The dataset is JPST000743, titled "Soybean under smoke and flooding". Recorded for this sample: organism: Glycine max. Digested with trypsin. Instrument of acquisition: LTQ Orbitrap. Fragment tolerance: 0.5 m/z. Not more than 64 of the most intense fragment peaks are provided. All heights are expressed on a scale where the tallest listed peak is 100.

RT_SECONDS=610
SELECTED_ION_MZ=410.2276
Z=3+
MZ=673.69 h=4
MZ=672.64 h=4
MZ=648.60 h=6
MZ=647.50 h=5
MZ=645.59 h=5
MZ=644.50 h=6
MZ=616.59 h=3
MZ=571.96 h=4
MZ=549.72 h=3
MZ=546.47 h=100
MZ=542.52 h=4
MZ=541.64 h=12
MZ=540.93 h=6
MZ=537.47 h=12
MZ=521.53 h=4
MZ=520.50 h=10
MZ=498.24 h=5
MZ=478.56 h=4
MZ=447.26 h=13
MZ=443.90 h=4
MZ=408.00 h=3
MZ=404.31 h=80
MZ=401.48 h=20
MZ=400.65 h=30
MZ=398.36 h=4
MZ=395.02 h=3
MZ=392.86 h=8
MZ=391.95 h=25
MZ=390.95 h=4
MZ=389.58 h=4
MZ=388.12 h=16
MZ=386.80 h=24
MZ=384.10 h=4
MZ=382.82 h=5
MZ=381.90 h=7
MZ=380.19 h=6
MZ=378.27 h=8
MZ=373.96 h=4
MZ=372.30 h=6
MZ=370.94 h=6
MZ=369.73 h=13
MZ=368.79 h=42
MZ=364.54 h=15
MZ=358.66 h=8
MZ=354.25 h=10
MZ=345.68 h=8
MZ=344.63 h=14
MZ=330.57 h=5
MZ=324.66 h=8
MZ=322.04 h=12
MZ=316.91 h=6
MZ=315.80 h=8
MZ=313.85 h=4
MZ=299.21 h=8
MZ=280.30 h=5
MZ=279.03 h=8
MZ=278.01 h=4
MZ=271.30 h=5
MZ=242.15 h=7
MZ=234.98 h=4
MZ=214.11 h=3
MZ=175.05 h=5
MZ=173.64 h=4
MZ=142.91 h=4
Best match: HFGSLEGLIQK, 0.45 or anything else, 0.55
Peak annotations: 344.63 = y6 2+, 364.54 = b7 2+, 388.12 = y3, 391.95 = y7-H2O 2+, 400.65 = y7 2+, 404.31 = p-H2O 3+, 537.47 = y10-H2O 2+, 541.64 = b10 2+, 546.47 = y10 2+